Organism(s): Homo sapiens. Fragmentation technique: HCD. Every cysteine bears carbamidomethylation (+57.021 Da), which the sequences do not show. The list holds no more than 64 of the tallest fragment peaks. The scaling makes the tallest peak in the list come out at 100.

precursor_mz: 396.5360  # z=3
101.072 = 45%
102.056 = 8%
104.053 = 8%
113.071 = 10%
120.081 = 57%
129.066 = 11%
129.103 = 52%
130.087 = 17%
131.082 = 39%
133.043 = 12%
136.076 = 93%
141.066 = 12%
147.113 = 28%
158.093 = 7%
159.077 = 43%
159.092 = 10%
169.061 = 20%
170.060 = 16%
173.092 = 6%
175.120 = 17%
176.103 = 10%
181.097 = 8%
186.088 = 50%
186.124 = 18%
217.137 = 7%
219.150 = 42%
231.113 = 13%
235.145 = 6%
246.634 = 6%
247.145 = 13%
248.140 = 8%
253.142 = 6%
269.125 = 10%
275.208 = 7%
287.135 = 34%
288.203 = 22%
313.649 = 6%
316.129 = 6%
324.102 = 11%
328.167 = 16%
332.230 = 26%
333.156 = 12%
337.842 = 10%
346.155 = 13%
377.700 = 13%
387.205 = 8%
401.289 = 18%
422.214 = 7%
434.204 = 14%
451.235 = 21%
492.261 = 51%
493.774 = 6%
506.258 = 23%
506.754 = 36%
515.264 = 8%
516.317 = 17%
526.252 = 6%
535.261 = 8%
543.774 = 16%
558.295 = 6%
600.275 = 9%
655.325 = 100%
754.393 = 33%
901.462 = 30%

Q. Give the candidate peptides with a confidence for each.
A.
* TGQFVYCGKK | 0.99

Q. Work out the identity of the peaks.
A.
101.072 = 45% Q immonium
102.056 = 8% n/a
104.053 = 8% n/a
113.071 = 10% n/a
120.081 = 57% F immonium
129.066 = 11% n/a
129.103 = 52% y1-H2O+
130.087 = 17% y1-NH3+
131.082 = 39% a2+
133.043 = 12% C(cam) immonium
136.076 = 93% Y immonium
141.066 = 12% b2-H2O+
147.113 = 28% y1+
158.093 = 7% internal GQ-CO
159.077 = 43% b2+
159.092 = 10% n/a
169.061 = 20% n/a
170.060 = 16% n/a
173.092 = 6% n/a
175.120 = 17% n/a
176.103 = 10% n/a
181.097 = 8% n/a
186.088 = 50% internal GQ
186.124 = 18% internal GK
217.137 = 7% n/a
219.150 = 42% internal FV-CO
231.113 = 13% n/a
235.145 = 6% n/a
246.634 = 6% y4++
247.145 = 13% internal FV
248.140 = 8% n/a
253.142 = 6% n/a
269.125 = 10% b3-H2O+
275.208 = 7% y2+
287.135 = 34% b3+
288.203 = 22% n/a
313.649 = 6% n/a
316.129 = 6% n/a
324.102 = 11% internal YC
328.167 = 16% y5++
332.230 = 26% y3+
333.156 = 12% internal GQF
337.842 = 10% n/a
346.155 = 13% internal CGK
377.700 = 13% y6++
387.205 = 8% n/a
401.289 = 18% n/a
422.214 = 7% n/a
434.204 = 14% b4+
451.235 = 21% y7++
492.261 = 51% y4+
493.774 = 6% n/a
506.258 = 23% n/a
506.754 = 36% y8-NH3++
515.264 = 8% y8++
516.317 = 17% n/a
526.252 = 6% n/a
535.261 = 8% y9-NH3++
543.774 = 16% y9++
558.295 = 6% n/a
600.275 = 9% n/a
655.325 = 100% y5+
754.393 = 33% y6+
901.462 = 30% y7+

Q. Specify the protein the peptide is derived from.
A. Large ribosomal subunit protein uL2 (RPL8, P62917), residues 84 to 93.